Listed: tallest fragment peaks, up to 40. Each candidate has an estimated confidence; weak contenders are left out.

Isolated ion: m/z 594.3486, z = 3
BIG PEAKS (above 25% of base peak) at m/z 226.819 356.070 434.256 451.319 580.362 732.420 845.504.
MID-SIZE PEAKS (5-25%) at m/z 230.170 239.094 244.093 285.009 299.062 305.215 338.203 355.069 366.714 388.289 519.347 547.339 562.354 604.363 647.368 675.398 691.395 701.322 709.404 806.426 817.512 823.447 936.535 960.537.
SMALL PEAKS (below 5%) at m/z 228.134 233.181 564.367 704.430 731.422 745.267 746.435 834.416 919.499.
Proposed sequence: (+304.21)-EIQGLINEEK(+304.21) (confidence 99%)
Mods: a TMTpro tag on the N-terminus and a TMTpro tag on K10; Elemental formula: C66[13C]14H135N15[15N]4O25; Monoisotopic mass: 1780.0228 Da; Error: +0.7 ppm; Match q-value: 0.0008; Organism: Bdellovibrio bacteriovorus; Neutral mass: 1780.024 Da; Stretches of unproven order: none
Annotated peaks: 228.134 [int IN], 244.093 [int NE], 305.215 [cleaved tag], 434.256 [b1], 451.319 [y1], 519.347 [a2], 547.339 [b2], 562.354 [y2-H2O], 580.362 [y2], 675.398 [b3], 691.395 [y3-H2O], 704.430 [a4], 709.404 [y3], 732.420 [b4], 806.426 [y4-NH3], 817.512 [a5], 823.447 [y4], 845.504 [b5], 919.499 [y5-NH3], 936.535 [y5]

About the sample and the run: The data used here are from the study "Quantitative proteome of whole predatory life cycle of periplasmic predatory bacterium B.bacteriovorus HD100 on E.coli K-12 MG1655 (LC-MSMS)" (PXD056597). The analysed material came from Bdellovibrio bacteriovorus HD100. Sample conditions: strain: HD100 and K-12 MG1655; material: cell pellet; genotype: wild type; medium: Ca/HEPES buffer. Digestion: trypsin. These spectra were measured on Orbitrap Fusion Lumos.